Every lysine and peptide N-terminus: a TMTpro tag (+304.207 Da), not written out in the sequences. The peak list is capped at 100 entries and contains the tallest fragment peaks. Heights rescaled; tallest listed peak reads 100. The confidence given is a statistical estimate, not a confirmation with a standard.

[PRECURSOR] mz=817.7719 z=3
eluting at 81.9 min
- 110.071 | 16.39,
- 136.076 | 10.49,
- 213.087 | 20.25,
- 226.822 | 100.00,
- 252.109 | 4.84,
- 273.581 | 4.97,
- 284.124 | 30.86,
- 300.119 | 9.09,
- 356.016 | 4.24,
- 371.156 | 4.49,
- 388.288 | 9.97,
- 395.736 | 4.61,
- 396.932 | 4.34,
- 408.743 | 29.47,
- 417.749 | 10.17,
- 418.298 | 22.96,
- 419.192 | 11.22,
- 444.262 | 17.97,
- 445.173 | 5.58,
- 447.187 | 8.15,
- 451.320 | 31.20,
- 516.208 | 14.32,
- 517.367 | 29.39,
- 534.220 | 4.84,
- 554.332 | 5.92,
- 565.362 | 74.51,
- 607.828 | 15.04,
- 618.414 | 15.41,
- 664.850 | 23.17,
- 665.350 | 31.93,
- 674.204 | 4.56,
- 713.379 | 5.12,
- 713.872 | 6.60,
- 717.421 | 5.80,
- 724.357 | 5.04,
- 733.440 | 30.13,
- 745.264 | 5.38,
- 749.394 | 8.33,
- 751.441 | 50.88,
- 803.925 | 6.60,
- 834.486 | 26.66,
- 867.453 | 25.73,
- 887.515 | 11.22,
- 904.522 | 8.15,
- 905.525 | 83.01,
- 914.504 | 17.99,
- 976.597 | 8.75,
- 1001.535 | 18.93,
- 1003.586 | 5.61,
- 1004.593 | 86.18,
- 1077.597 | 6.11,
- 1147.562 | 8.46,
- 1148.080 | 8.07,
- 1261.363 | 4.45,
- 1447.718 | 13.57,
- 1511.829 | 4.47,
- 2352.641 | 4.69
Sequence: LVTDTAVPDAYSYWNK [50%] / IVTDTAVPDAYSYWNK [50%]
Measured neutral mass: 2450.294 Da
What each peak is (first sequence):
  136.076 imm Y
  213.087 internal PD
  284.124 internal PDA
  418.298 b(1)
  447.187 internal PDAY
  451.320 y(1)
  517.367 b(2)
  534.220 internal PDAYS
  565.362 y(2)
  618.414 b(3)
  724.357 y(9) 2+
  733.440 b(4)
  751.441 y(3)
  834.486 b(5)
  887.515 b(6)-H2O
  905.525 b(6)
  914.504 y(4)
  976.597 a(7)
  1001.535 y(5)
  1004.593 b(7)
  1147.562 y(6)-NH3
  1447.718 y(9)

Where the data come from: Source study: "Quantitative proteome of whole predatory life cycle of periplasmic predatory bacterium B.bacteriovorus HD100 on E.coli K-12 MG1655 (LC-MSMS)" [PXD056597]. Sample from Bdellovibrio bacteriovorus HD100. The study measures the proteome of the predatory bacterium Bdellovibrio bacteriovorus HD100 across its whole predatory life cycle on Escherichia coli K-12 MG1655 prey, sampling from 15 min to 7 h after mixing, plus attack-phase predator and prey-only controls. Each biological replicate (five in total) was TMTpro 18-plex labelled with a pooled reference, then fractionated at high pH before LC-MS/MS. Protease used: trypsin. Note that the instrument was Orbitrap Fusion Lumos.